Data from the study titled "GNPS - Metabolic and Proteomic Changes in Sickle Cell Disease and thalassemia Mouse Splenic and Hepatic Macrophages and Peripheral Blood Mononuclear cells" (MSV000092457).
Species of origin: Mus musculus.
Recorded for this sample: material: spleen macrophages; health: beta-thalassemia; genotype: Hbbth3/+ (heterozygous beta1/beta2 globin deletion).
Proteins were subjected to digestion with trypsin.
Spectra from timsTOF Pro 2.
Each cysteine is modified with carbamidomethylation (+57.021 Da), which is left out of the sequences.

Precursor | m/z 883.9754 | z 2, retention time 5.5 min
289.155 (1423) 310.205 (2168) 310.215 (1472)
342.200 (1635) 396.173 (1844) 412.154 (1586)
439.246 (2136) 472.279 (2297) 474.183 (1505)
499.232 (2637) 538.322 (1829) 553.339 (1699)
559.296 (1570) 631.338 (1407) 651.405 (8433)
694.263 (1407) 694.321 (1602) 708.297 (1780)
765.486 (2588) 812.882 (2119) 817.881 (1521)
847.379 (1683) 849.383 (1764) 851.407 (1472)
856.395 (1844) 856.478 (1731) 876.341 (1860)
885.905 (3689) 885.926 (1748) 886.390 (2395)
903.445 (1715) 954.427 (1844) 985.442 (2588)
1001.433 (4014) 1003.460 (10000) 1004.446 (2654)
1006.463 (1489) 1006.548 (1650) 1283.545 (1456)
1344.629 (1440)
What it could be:
* LPVLEVLPGGGW(+31.99)DNLR	35%
Precursor neutral mass: 1765.936 Da
Interpreted peaks:
* 849.383 = y7
* 1003.460 = y9
* 1344.629 = y12
* 310.215 = b3
* 651.405 = b6
* 985.442 = y9-H2O
* 342.200 = int(VLE)
* 538.322 = int(PVLEV)